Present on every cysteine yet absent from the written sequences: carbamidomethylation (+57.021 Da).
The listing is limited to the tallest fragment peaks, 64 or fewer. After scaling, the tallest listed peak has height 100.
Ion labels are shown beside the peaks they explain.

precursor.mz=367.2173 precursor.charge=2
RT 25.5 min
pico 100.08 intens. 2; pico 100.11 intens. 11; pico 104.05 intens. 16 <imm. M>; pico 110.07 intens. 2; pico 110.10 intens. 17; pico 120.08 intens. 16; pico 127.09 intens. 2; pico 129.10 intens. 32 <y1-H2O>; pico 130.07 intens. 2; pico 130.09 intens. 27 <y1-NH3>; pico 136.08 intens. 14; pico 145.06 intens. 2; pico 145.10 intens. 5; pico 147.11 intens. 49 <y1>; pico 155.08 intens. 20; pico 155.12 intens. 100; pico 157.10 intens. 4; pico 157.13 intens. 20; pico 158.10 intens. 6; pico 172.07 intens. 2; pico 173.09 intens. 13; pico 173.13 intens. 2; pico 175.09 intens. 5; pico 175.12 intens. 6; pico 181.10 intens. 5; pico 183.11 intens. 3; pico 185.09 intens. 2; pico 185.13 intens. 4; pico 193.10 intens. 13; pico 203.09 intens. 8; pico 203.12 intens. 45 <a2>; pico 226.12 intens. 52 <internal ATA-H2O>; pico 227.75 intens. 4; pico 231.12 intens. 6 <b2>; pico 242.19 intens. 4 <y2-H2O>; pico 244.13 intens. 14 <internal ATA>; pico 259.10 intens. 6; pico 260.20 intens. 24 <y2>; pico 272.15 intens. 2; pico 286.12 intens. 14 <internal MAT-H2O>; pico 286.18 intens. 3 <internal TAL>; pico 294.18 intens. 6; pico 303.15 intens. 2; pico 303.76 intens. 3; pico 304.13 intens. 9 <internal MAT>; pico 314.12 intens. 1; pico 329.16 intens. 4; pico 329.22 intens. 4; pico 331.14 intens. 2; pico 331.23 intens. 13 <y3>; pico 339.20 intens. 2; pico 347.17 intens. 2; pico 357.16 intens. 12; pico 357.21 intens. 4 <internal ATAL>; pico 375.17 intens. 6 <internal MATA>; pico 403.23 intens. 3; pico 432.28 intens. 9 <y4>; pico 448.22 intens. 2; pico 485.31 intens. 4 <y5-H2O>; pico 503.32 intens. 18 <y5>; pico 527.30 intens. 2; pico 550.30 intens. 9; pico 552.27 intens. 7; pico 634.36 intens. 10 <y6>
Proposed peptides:
- VMATALK (99%)
Modifications: none; Precursor mass error: -0.5 ppm; Bond coverage: 6 of 6; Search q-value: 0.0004; Protein: ATP synthase subunit O, mitochondrial (ATPsynO, Q24439); Protein positions: 83-89; Organism: Drosophila melanogaster; Precursor neutral mass: 732.420 Da

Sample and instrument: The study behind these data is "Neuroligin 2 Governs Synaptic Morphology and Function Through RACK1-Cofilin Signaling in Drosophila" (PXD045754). The sample was taken from Drosophila melanogaster. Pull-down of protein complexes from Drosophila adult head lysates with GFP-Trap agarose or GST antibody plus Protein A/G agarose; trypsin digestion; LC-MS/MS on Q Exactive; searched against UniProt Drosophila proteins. Experimental condition: extract: affinity pull-down. Peptides were produced with trypsin as the protease. For these measurements the instrument was Q Exactive and fragmentation was done by HCD.